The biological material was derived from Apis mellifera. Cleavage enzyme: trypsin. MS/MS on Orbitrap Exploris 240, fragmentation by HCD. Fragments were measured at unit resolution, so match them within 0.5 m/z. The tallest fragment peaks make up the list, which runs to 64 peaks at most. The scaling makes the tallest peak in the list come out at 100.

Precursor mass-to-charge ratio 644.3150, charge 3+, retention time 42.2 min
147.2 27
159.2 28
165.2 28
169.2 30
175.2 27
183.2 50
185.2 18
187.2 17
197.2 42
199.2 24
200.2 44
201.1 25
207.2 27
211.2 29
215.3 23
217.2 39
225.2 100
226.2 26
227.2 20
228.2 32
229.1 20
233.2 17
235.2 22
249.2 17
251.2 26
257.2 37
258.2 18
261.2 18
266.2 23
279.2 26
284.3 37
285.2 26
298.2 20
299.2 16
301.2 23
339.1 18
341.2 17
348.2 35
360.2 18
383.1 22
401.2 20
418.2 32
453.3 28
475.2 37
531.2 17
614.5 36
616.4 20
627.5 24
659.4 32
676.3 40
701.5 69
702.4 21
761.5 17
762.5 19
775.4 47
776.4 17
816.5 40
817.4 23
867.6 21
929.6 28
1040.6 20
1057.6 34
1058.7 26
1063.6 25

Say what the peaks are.
175.2 → y1
418.2 → y3
614.5 → y5
701.5 → y6
816.5 → y7
929.6 → y8
1057.6 → y9
360.2 → b3
475.2 → b4
676.3 → b6
775.4 → b7
659.4 → b12²⁺
401.2 → y3-NH3
217.2 → a2
159.2 → W immonium
702.4 → y6 13C
776.4 → b7 13C
817.4 → y7 13C
1058.7 → y9 13C

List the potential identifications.
PFDDSNVVQIDSPVWGR (99%)

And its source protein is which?
Hexamerin 70b (Hex70b, Q6J4Q1), residues 622 to 638.

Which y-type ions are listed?
y1, y3, y5, y6, y7, y8 and y9.

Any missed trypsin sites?
Missed cleavages: none.

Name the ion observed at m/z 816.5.
What appears at m/z 816.5 is y7, namely the last 7 residues (DSPVWGR), charge 1+.